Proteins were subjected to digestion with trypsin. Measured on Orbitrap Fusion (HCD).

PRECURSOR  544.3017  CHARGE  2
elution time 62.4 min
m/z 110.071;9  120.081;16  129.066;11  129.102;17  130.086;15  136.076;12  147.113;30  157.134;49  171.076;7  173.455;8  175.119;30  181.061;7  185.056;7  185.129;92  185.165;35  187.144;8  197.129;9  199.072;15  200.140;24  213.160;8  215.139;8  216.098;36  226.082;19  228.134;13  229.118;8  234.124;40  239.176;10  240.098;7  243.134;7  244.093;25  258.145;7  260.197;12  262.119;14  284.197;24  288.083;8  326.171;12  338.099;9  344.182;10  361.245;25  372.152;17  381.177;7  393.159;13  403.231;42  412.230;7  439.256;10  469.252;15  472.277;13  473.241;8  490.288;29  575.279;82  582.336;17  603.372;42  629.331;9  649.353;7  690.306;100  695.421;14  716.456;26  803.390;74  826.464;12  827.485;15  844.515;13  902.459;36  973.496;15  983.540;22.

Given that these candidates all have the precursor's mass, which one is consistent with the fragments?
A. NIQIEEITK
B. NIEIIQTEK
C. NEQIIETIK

Option: C; peptide: NEQIIETIK. A count of matched b and y ions gives 4 for A, 2 for B and 9 for C.

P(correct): 99%
Ion assignments: 129.102 = y1-H2O, 130.086 = y1-NH3, 147.113 = y1, 216.098 = a2, 226.082 = b2-H2O, 244.093 = b2, 260.197 = y2, 326.171 = int IET-H2O, 344.182 = int IET, 361.245 = y3, 372.152 = b3, 472.277 = y4-H2O, 490.288 = y4, 603.372 = y5, 716.456 = y6, 827.485 = y7-NH3, 844.515 = y7
Further peaks fit a co-eluting peptide: LAVIDGDVER, 2+, precursor 543.79. Ions: 175.119 = y1, 185.129 = b2, 284.197 = b3, 403.231 = y3, 575.279 = y5, 690.306 = y6, 803.390 = y7, 902.459 = y8, 973.496 = y9